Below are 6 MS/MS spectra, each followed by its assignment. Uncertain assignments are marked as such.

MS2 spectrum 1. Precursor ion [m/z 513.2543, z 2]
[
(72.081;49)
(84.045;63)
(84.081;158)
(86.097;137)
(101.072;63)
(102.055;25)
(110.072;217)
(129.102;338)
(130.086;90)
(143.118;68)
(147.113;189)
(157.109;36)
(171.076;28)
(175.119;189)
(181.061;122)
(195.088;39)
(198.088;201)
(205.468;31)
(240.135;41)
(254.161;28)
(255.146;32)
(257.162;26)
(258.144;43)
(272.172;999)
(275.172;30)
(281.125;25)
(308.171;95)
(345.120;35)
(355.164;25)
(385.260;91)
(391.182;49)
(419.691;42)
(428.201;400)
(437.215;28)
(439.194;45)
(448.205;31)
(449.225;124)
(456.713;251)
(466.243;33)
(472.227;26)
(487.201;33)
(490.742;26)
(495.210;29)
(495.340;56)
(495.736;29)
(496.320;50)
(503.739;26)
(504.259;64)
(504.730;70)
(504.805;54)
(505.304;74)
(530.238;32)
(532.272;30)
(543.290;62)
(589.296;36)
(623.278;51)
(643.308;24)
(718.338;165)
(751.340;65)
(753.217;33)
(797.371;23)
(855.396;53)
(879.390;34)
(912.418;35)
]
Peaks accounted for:
m/z 147.113: y1
m/z 275.172: y2
m/z 589.296: y4
m/z 718.338: y5
m/z 855.396: y6
m/z 428.201: y6 2+
m/z 912.418: y7
m/z 456.713: y7 2+
m/z 308.171: b3
m/z 437.215: b4
m/z 623.278: b5
m/z 751.340: b6
m/z 879.390: b7
m/z 129.102: y1-H2O
m/z 130.086: y1-NH3
m/z 257.162: y2-H2O
m/z 258.144: y2-NH3
m/z 419.691: y6-NH3 2+
m/z 143.118: a2
m/z 84.045: imm E-H2O
m/z 84.081: imm K-NH3
m/z 86.097: imm L/I
m/z 101.072: imm Q
m/z 102.055: imm E
m/z 110.072: imm H
Peptide call: LGHEE[Carbamidomethyl]QQK (0.70); else LGHE[Carbamidomethyl]EQQK (0.05)
The doubt is over which residue is modified.

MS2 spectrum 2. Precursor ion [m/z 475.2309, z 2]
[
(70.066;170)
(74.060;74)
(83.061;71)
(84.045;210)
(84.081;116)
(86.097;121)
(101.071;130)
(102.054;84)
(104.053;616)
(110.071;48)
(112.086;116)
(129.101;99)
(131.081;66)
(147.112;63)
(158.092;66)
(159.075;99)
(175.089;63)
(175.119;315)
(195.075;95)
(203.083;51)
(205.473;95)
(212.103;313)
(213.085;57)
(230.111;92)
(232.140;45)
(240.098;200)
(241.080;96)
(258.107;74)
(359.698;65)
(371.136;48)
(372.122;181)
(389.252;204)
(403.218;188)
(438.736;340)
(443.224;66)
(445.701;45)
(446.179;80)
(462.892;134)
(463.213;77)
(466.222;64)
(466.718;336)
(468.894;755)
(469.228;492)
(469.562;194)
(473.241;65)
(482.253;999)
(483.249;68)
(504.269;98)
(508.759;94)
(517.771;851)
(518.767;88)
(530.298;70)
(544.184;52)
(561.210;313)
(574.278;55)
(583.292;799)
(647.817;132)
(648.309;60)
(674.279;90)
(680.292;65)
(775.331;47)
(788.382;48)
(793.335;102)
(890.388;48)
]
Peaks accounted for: -
Peptide call: no confident match

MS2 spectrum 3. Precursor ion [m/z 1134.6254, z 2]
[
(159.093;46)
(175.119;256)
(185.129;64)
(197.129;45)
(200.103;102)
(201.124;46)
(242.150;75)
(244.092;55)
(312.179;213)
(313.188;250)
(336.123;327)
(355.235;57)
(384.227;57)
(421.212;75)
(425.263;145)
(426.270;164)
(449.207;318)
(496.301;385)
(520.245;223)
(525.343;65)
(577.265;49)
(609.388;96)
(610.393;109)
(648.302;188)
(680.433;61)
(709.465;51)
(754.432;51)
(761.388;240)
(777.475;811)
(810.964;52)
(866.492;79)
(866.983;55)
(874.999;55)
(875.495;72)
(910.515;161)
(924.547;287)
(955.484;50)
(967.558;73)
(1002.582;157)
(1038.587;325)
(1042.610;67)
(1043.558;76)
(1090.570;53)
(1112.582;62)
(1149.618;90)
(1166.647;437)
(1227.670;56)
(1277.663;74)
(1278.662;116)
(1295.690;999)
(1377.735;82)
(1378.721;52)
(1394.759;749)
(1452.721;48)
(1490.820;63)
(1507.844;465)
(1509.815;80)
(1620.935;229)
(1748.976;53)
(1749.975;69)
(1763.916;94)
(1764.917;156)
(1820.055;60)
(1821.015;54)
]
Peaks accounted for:
m/z 175.119: y1
m/z 312.179: y2
m/z 425.263: y3
m/z 496.301: y4
m/z 609.388: y5
m/z 777.475: y7
m/z 924.547: y8
m/z 1038.587: y9
m/z 1166.647: y10
m/z 1295.690: y11
m/z 1394.759: y12
m/z 1507.844: y13
m/z 754.432: y13 2+
m/z 1620.935: y14
m/z 810.964: y14 2+
m/z 1748.976: y15
m/z 874.999: y15 2+
m/z 910.515: y16 2+
m/z 1002.582: y18 2+
m/z 336.123: b3
m/z 449.207: b4
m/z 520.245: b5
m/z 648.302: b6
m/z 761.388: b7
m/z 1149.618: y10-NH3
m/z 1278.662: y11-NH3
m/z 1377.735: y12-NH3
m/z 1490.820: y13-NH3
m/z 866.492: y15-NH3 2+
m/z 421.212: a4
m/z 185.129: IA internal
m/z 200.103: AQ internal
m/z 242.150: QL internal
m/z 313.188: LAQ internal
m/z 355.235: QLL internal
m/z 384.227: ALAQ internal
m/z 426.270: LAQL internal
m/z 875.495: y15 2+ isotope
m/z 1749.975: y15 isotope
Peptide call: C[Trioxidation]IALAQLLVEQNFPAIAIHR (0.85)
Explained intensity: 84%; Species: Homo sapiens; Order not fixed by the main ion series: C1-I2, P14-A15

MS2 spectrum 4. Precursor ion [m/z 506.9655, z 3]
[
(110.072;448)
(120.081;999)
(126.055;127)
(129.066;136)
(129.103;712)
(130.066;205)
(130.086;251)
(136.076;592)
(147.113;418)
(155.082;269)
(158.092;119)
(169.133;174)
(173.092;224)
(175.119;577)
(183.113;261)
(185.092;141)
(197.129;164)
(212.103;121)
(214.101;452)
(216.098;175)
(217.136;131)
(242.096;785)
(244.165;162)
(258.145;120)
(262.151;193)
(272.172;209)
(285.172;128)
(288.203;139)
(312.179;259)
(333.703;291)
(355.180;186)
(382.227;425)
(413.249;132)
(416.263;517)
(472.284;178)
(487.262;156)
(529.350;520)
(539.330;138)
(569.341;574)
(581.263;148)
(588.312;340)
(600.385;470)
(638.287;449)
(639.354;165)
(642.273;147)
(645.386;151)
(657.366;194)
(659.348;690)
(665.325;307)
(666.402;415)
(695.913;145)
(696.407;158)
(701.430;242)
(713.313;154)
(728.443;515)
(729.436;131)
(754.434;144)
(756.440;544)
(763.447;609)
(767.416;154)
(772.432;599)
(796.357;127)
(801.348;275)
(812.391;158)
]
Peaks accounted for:
m/z 175.119: y1
m/z 472.284: y4
m/z 569.341: y5
m/z 285.172: y5 2+
m/z 666.402: y6
m/z 333.703: y6 2+
m/z 763.447: y7
m/z 382.227: y7 2+
m/z 645.386: y12 2+
m/z 695.913: y13 2+
m/z 129.066: b2
m/z 657.366: b7
m/z 756.440: b8
m/z 158.092: y1-NH3
m/z 212.103: b3-H2O
m/z 639.354: b7-H2O
m/z 728.443: a8
Peptide call: GATVTR[Methyl]GVPPPPTVR (0.85)
Explained intensity: 27%; Species: Homo sapiens; Order not fixed by the main ion series: G1-A2, V4-G7, P12-V14

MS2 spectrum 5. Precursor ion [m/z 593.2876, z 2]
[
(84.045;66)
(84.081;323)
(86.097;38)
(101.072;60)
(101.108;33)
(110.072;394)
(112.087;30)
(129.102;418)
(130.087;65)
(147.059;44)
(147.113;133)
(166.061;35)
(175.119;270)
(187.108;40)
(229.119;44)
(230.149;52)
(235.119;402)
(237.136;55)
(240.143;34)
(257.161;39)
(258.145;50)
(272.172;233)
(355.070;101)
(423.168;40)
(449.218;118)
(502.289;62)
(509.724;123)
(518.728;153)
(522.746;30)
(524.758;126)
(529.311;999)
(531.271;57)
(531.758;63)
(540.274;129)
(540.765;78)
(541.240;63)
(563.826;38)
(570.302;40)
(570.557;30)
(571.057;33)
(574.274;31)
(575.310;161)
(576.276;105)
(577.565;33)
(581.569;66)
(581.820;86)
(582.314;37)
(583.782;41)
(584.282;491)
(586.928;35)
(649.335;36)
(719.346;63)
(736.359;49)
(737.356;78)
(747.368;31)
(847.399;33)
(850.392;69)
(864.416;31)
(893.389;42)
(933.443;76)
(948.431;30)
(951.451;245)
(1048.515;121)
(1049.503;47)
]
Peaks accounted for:
m/z 147.113: y1
m/z 449.218: y3
m/z 649.335: y5
m/z 736.359: y6
m/z 864.416: y7
m/z 951.451: y8
m/z 1048.515: y9
m/z 524.758: y9 2+
m/z 235.119: b2
m/z 737.356: b7
m/z 129.102: y1-H2O
m/z 130.087: y1-NH3
m/z 257.161: y2-H2O
m/z 258.145: y2-NH3
m/z 847.399: y7-NH3
m/z 933.443: y8-H2O
m/z 719.346: b7-H2O
m/z 893.389: b8-H2O
m/z 584.282: prec-H2O 2+
m/z 84.045: imm Q-NH3
m/z 84.081: imm K-NH3
m/z 101.072: imm Q
m/z 101.108: imm K
m/z 110.072: imm H
Peptide call: HPSQSTVC[Propionamide]QK (0.75)

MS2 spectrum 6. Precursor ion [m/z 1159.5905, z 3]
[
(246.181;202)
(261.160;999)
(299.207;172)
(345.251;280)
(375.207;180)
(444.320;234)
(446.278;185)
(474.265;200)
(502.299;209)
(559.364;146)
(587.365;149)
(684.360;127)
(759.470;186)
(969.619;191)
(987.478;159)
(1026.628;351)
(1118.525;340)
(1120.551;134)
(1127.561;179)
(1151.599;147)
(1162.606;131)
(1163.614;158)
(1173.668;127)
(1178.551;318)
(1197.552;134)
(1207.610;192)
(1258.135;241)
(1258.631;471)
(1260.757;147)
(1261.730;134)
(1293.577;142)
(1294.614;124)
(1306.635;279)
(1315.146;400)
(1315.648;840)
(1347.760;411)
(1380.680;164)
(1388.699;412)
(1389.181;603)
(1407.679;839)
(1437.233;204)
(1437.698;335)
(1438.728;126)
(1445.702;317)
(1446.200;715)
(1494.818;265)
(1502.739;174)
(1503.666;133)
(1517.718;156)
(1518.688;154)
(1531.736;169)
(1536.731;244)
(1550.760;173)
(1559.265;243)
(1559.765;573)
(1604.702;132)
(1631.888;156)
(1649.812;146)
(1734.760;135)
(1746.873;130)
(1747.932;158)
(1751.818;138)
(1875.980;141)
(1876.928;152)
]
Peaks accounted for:
m/z 246.181: y2
m/z 345.251: y3
m/z 444.320: y4
m/z 759.470: y7
m/z 1026.628: y10
m/z 1173.668: y11
m/z 1347.760: y13
m/z 1494.818: y14
m/z 1631.888: y15
m/z 1746.873: y16
m/z 1875.980: y17
m/z 1207.610: y22 2+
m/z 1258.135: y23 2+
m/z 1315.146: y24 2+
m/z 1388.699: y25 2+
m/z 1445.702: y26 2+
m/z 1559.265: y29 2+
m/z 261.160: b2
m/z 474.265: b5
m/z 587.365: b6
m/z 1306.635: y24-NH3 2+
m/z 1550.760: y29-NH3 2+
m/z 684.360: b7-NH3
m/z 1294.614: b24-NH3 2+
m/z 446.278: a5
m/z 559.364: a6
m/z 375.207: LNF internal
m/z 1258.631: y23 2+ isotope
m/z 1315.648: y24 2+ isotope
m/z 1446.200: y26 2+ isotope
m/z 1559.765: y29 2+ isotope
Peptide call: LFVGGLNFNTD[Dehydrated]EQALEDHFSSFGPISEVVVVK (0.35); else LFVGGLNFNTDEQALED[Dehydrated]HFSSFGPISEVVVVK (0.20); else LFVGGLNFNTDE[Dehydrated]QALEDHFSSFGPISEVVVVK (0.15); else LFVGGLNFNT[Dehydrated]DEQALEDHFSSFGPISEVVVVK (0.10)
The doubt is over which residue is modified.

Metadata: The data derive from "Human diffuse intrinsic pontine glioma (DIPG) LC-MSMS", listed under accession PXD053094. Material from Homo sapiens was analysed. Whole-cell lysates of DIPG cells immunoprecipitated with anti-Flag affinity gel, eluates run on SDS-PAGE, Coomassie-stained bands excised, in-gel digested and analysed by LC-MS/MS on a Q Exactive HF; database search against human UniProt at 1% FDR. Sample details: material: anti-Flag immunoprecipitate from whole-cell lysate; extract: Flag affinity pull-down, SDS-PAGE gel bands. Cleaved with trypsin. Note that the data were acquired on Q Exactive HF with HCD fragmentation.